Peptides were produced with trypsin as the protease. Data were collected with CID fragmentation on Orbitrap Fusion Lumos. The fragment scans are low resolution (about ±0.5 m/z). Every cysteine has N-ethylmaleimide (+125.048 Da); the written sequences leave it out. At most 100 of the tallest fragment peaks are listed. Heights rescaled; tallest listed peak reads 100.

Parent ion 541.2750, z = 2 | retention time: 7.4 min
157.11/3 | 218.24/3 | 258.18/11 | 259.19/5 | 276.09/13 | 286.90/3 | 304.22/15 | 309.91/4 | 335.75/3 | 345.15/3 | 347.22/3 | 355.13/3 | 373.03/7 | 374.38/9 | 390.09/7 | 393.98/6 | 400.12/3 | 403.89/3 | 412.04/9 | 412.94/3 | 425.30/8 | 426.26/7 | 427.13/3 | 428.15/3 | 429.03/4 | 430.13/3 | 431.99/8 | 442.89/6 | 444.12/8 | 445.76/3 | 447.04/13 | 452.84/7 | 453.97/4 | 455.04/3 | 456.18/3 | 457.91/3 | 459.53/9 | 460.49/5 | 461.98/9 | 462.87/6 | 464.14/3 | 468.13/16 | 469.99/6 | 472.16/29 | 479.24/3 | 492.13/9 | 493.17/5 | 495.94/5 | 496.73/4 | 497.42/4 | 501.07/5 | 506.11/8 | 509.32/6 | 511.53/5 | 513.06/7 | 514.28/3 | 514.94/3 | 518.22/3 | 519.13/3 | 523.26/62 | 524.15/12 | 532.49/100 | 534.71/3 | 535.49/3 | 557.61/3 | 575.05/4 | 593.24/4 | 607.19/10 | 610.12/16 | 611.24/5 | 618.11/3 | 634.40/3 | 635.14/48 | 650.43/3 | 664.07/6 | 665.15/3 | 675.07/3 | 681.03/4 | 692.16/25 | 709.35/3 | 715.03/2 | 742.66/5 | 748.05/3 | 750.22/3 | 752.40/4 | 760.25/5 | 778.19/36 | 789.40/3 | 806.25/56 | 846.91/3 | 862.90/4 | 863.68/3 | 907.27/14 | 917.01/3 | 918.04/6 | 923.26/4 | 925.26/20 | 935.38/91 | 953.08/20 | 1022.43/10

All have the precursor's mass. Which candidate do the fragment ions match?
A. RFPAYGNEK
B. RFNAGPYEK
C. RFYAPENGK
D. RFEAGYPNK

Answer A: RFPAYGNEK. Match counts for b and y ions: 16 for A, 12 for B, 9 for C and 7 for D.

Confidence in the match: confident, 99%
Assigned peaks: [(532.49, "parent-H2O^2"), (935.38, "b8"), (806.25, "b7"), (635.14, "b5"), (778.19, "y7"), (472.16, "b4"), (692.16, "b6"), (925.26, "y8"), (610.12, "y5"), (468.13, "b8^2"), (304.22, "b2"), (907.27, "y8-H2O or a8"), (276.09, "y2 or a2"), (447.04, "y4"), (607.19, "a5"), (390.09, "y3"), (760.25, "y7-H2O"), (611.24, "y5 M+1"), (429.03, "y4-H2O")]